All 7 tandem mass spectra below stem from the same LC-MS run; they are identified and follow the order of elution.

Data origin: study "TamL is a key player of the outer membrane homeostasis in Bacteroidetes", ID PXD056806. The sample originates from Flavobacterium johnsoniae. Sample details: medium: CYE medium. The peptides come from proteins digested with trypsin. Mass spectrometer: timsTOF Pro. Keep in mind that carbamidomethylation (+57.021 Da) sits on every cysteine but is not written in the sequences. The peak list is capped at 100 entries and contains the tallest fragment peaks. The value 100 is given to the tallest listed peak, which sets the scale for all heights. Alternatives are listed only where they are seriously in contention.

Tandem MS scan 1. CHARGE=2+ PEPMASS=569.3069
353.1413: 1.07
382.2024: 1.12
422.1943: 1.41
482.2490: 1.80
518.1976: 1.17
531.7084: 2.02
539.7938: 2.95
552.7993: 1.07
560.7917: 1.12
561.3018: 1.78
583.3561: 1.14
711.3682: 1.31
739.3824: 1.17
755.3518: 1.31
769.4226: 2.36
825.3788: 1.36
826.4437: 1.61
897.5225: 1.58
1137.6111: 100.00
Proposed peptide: RLELAGEGHR (90%)
PTMs: none | Elemental formula: C47H80N18O15 | Theoretical neutral mass: 1136.6051 Da | Matched intensity: 87% | Protein: Starch-binding associating with outer membrane (SAMN05444388_101373, A0A1M5GES7) | Protein's organism: Flavobacterium johnsoniae
Fragment matches: [(1137.61, "prec"), (769.42, "b7"), (482.25, "b9++"), (826.44, "b8"), (739.38, "y7"), (583.36, "b5"), (382.20, "b3-NH3"), (560.79, "prec-NH3++")]

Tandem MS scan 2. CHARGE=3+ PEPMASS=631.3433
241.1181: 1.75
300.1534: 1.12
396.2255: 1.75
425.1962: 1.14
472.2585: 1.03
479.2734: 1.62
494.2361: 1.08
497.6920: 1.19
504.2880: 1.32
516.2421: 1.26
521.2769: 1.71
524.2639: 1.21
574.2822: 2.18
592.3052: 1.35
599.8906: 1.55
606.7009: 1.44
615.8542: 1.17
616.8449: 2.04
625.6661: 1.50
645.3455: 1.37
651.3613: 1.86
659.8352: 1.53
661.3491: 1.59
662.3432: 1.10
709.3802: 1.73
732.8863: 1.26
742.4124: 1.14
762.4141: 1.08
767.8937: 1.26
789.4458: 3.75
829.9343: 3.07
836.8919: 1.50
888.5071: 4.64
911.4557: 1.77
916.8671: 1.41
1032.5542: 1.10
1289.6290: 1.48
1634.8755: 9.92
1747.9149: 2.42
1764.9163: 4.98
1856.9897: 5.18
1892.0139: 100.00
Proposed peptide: KELGYAVQDVKGEQLSK (99%)
PTMs: none | Elemental formula: C83H138N22O28 | Theoretical neutral mass: 1891.0051 Da | Matched intensity: 74% | Protein: TonB-linked outer membrane protein, SusC/RagA family (SAMN05444388_10231, A0A1M5IDF3) | Protein's organism: Flavobacterium johnsoniae
Fragment matches: [(1892.01, "prec"), (1634.88, "y15"), (888.51, "y8"), (789.45, "y7"), (829.93, "b15++"), (574.28, "b5-NH3"), (651.36, "y12++"), (241.12, "b2-NH3"), (709.38, "b13++"), (661.35, "y6"), (625.67, "prec-NH3+++"), (732.89, "y13++"), (662.34, "b6"), (494.24, "b9-NH3++")]

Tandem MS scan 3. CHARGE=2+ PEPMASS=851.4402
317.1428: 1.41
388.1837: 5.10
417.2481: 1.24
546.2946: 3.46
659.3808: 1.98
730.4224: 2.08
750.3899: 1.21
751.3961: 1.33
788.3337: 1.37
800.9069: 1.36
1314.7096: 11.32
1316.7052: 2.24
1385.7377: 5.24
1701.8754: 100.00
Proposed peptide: TTNAPTSDALALENRK (99%)
PTMs: none | Elemental formula: C70H120N22O27 | Theoretical neutral mass: 1700.8693 Da | Matched intensity: 97% | Protein: Outer membrane protein TolC (SAMN05444388_102476, A0A1M5JCZ8) | Protein's organism: Flavobacterium johnsoniae
Fragment matches: [(1701.88, "prec"), (1314.71, "y12"), (1385.74, "y13"), (388.18, "b4"), (546.29, "y4"), (730.42, "y6"), (659.38, "y5"), (317.14, "b3"), (788.33, "b8"), (800.91, "y15++"), (750.39, "y14++")]

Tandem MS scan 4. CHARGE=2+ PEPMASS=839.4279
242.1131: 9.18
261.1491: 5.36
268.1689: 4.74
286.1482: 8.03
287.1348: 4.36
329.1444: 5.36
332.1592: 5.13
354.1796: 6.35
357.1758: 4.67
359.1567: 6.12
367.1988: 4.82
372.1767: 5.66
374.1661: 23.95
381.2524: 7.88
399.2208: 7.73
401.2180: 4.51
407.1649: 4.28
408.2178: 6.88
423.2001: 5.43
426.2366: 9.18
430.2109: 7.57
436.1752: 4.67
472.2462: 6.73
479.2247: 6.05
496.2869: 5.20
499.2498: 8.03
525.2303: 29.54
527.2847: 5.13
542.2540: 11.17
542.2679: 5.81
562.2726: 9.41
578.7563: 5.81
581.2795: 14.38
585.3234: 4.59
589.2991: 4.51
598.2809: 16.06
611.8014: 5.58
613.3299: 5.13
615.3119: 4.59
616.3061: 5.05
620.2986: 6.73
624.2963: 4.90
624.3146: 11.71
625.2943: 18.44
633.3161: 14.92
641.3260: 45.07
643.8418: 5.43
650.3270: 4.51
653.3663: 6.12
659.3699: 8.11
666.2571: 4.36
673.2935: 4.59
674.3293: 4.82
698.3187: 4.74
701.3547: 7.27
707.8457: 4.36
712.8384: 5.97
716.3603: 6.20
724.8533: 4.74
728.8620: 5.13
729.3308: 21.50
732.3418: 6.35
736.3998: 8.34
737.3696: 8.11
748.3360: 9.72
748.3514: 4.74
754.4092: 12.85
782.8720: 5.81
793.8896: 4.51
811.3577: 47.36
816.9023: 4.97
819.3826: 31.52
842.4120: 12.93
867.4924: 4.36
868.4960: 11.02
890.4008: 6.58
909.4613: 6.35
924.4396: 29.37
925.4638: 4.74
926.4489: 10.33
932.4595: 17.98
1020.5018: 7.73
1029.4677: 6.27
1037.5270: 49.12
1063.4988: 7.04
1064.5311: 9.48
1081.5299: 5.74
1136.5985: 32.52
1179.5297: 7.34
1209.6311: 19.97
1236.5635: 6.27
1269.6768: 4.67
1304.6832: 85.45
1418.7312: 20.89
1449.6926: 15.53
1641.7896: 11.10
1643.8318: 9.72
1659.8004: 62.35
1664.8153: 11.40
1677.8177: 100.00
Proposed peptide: TSANPAVLLDNSSFNK (90%)
PTMs: none | Elemental formula: C72H116N20O26 | Theoretical neutral mass: 1676.8370 Da | Matched intensity: 37% | Protein: Translocation and assembly module TamB C-terminal domain-containing protein (SAMN05444388_10262, A0A1M5IEC4) | Protein's organism: Flavobacterium johnsoniae
Fragment matches: [(1304.68, "y12"), (1037.53, "y9"), (811.36, "y7"), (641.33, "b7"), (1136.60, "y10"), (525.23, "b6-NH3"), (924.44, "y8"), (374.17, "b4"), (1418.73, "y13"), (754.41, "b8"), (542.25, "b6"), (242.11, "b3-H2O"), (736.40, "b8-H2O"), (381.25, "PAVL internal"), (1020.50, "y9-NH3"), (701.35, "y13-NH3++"), (354.18, "ANPA internal"), (643.84, "y12-H2O++"), (613.33, "a7"), (624.30, "b7-NH3"), (867.49, "b9")]

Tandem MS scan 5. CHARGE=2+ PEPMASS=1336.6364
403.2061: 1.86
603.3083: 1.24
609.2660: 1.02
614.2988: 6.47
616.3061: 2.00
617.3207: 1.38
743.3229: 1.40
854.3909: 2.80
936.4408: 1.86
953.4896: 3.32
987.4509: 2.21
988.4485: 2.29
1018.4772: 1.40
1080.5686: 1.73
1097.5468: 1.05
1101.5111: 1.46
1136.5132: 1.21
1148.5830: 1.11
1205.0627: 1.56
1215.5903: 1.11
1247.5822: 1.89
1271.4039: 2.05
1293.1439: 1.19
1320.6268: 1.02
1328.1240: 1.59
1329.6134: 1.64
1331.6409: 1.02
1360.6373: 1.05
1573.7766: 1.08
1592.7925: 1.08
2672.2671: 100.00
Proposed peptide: TYNTFNLVEGGYVINSQSAPNNNR (90%)
PTMs: none | Elemental formula: C115H174N34O40 | Theoretical neutral mass: 2671.2627 Da | Matched intensity: 82% | Protein: TonB-dependent receptor (Fjoh_0545, A5FMJ2) | Protein's organism: Flavobacterium johnsoniae
Fragment matches: [(2672.27, "prec"), (614.30, "y5"), (953.49, "b8"), (854.39, "b7"), (988.45, "y9 13C"), (987.45, "y9"), (403.21, "y3"), (936.44, "b8-NH3"), (1328.12, "prec-NH3++"), (1101.51, "y10"), (609.27, "b5-H2O")]

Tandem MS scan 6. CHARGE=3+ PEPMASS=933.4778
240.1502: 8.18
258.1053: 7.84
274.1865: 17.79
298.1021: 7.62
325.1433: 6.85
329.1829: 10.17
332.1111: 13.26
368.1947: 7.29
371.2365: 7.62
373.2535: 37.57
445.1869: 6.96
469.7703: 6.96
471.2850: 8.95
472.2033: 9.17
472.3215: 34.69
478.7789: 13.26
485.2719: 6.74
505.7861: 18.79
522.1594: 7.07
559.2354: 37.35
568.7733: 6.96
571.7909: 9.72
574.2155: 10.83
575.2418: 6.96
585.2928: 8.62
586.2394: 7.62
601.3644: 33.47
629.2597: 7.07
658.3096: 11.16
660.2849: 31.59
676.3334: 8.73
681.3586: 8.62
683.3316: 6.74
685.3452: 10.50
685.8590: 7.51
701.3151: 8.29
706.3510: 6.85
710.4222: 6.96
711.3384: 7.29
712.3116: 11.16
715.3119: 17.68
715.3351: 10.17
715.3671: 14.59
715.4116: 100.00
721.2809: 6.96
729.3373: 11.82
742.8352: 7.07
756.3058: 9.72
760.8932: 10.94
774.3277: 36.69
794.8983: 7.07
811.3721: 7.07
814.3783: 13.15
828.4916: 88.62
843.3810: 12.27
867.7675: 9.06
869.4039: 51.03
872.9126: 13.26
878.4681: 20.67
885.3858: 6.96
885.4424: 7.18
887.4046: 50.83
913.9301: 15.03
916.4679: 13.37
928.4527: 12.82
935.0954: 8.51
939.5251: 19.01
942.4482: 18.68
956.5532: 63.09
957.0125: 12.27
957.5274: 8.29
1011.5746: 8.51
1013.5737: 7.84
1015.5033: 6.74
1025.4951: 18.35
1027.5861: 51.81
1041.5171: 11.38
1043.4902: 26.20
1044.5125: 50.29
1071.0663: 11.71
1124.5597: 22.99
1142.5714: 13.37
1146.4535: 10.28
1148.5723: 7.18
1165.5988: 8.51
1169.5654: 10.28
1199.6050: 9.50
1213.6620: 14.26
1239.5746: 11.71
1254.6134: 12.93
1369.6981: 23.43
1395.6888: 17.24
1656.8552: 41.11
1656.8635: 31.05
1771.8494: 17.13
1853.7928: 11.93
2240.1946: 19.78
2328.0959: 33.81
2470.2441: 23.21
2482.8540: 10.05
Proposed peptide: SIQDDTNLGVVNLSEDAAQLNEVVVR (99%)
PTMs: none | Elemental formula: C117H196N34O45 | Theoretical neutral mass: 2797.4094 Da | Matched intensity: 59% | Protein: Outer membrane receptor for ferrienterochelin and colicins (SAMN05444388_102341, A0A1M5J1B1) | Protein's organism: Flavobacterium johnsoniae
Fragment matches: [(715.41, "y6"), (828.49, "y7"), (956.55, "y8"), (1027.59, "y9"), (869.40, "b8-H2O"), (887.40, "b8"), (1656.86, "y15"), (373.25, "y3"), (559.24, "b5"), (774.33, "b7"), (472.32, "y4"), (601.36, "y5"), (660.28, "b6"), (1043.49, "b10"), (1369.70, "b13"), (2470.24, "y23"), (1124.56, "b11-H2O"), (878.47, "y16++"), (2240.19, "y21"), (939.53, "y8-NH3"), (505.79, "y9-NH3++"), (1025.50, "b10-H2O"), (274.19, "y2"), (1771.85, "b17"), (715.37, "y13++"), (1213.66, "y11"), (1142.57, "b11"), (332.11, "DDT internal"), (478.78, "y8++"), (1239.57, "b12-NH3"), (329.18, "b3"), (756.31, "b7-H2O"), (472.20, "IQDD internal"), (469.77, "y8-H2O++"), (706.35, "y13-H2O++"), (1015.50, "a10")]

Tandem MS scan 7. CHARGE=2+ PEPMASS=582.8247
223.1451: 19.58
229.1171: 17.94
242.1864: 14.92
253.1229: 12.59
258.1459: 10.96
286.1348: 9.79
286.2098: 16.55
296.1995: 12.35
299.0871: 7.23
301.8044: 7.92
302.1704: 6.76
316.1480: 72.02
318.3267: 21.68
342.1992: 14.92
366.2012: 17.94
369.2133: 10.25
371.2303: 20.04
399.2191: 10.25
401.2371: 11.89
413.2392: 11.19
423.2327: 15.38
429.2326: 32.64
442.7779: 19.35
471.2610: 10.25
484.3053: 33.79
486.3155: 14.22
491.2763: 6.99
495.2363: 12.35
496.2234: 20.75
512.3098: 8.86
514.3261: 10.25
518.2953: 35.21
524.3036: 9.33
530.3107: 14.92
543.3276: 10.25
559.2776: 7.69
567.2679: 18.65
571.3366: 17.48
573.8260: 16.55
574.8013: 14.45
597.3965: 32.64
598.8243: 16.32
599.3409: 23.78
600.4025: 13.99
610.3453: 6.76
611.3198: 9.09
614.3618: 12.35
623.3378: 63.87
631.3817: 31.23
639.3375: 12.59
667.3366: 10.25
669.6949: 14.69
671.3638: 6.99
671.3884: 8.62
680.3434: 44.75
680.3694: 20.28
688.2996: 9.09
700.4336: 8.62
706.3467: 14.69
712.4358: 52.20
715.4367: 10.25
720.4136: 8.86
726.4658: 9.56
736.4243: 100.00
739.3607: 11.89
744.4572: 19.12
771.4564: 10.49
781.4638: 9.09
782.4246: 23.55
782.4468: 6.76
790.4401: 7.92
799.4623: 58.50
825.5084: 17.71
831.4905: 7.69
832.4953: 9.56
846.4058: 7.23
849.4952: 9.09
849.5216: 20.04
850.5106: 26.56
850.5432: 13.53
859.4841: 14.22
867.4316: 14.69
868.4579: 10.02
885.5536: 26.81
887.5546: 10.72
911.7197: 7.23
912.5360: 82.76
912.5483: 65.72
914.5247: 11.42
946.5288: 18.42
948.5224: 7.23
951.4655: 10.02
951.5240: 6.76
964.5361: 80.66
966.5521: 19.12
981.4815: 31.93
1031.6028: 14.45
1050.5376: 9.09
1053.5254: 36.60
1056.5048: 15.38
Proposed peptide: SLDILKEIFS (90%)
PTMs: none | Elemental formula: C54H89N11O17 | Theoretical neutral mass: 1163.6438 Da | Matched intensity: 38% | Protein: DNA repair protein RecO (recO, A5FM31) | Protein's organism: Flavobacterium johnsoniae
Fragment matches: [(736.42, "y6"), (912.54, "b8"), (964.54, "y8"), (316.15, "b3"), (623.34, "y5"), (799.46, "b7"), (518.30, "KEIF internal"), (429.23, "b4"), (782.42, "b7-NH3"), (371.23, "LKE internal"), (946.53, "y8-H2O"), (366.20, "y3"), (573.83, "prec-H2O++"), (342.20, "LDI internal"), (530.31, "b9++"), (253.12, "y2"), (495.24, "y4"), (401.24, "a4"), (771.46, "a7"), (832.50, "y7-NH3"), (524.30, "b5-H2O"), (849.50, "y7"), (831.49, "y7-H2O")]